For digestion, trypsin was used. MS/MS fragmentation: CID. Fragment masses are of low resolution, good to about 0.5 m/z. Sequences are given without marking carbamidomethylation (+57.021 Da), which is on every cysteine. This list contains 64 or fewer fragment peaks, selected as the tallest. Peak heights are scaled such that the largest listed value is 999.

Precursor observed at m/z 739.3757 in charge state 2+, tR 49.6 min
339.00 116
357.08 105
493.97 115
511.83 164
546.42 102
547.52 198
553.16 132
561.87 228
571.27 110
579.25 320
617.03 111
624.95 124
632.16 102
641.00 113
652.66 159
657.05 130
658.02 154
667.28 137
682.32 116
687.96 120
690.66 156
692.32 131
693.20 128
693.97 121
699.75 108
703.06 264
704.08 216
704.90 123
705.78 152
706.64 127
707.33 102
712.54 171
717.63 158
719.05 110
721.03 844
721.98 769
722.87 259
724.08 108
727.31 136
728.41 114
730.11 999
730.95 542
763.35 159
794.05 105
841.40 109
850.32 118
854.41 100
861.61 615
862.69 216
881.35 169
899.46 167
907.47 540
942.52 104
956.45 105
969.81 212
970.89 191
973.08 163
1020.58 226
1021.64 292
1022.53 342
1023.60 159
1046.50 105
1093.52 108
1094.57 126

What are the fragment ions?
579.25 y5
692.32 y6
763.35 y7
850.32 y8
907.47 y9
1020.58 y10
546.42 y11^2
571.27 b7
899.46 b11
956.45 b12
553.16 b7-H2O
881.35 b11-H2O
730.11 precursor-H2O^2

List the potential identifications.
GGGQSALGSALGLM[Oxidation]SR (firm, 99%)

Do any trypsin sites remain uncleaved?
Zero missed sites.

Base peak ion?
The peak at m/z 730.11 belongs to precursor-H2O^2, i.e. the whole peptide after loss of water.

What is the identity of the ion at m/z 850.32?
The peak at m/z 850.32 is y8: the last 8 residues (SALGLMSR), charge 1+.

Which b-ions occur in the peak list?
b7, b11 and b12.